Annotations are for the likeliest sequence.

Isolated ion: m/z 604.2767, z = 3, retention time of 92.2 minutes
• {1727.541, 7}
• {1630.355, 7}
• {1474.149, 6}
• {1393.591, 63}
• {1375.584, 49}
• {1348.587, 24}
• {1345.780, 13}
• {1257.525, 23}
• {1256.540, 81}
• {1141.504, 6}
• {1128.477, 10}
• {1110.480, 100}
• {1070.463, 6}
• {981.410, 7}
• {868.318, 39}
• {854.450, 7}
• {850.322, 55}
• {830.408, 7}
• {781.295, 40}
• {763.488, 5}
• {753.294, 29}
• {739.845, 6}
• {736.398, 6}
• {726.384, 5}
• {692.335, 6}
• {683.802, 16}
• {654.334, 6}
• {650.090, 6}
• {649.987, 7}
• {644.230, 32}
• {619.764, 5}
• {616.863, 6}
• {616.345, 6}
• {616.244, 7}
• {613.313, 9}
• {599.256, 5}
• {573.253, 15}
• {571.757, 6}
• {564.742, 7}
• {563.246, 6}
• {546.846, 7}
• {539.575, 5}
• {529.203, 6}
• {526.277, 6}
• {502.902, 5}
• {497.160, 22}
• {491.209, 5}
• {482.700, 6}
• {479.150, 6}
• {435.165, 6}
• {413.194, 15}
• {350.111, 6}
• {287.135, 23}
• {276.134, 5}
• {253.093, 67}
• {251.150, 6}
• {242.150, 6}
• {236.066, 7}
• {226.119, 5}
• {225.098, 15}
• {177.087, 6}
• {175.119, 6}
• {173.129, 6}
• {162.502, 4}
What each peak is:
- y2, 177.09
- a2, 225.10
- IQ internal, 242.15
- HI internal, 251.15
- b2, 253.09
- FQ internal, 276.13
- y3-18, 287.14
- b3-18, 350.11
- FQH internal, 413.19
- b4-18, 479.15
- b8^2, 491.21
- b4, 497.16
- IFQH internal, 526.28
- HDEF internal, 529.20
- b9^2, 564.74
- b10-18^2, 619.76
- b5, 644.23
- a6, 753.29
- b6, 781.30
- y7, 830.41
- b7-18, 850.32
- b7, 868.32
- b8, 981.41
- b9-18, 1110.48
- b9, 1128.48
- b10, 1256.54
- b11-18, 1375.58
- b11, 1393.59
Rank 1: DHDEFHSIFQHIQSA
Match confidence: 99%
Precursor error: +0.7 ppm
Matched intensity: 72%
Source protein: Thyroid hormone receptor-associated protein 3-like isoform X1 (LOC113119931, A0A6P6RJY7)
Specificity: one end was not made by the enzyme

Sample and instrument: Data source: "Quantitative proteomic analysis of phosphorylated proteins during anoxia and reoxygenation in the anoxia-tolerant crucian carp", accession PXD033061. This one is from Carassius carassius. Sample details: material: brain; extract: phosphopeptides (TiO2 enrichment). Protease: trypsin. Instrument: Q Exactive.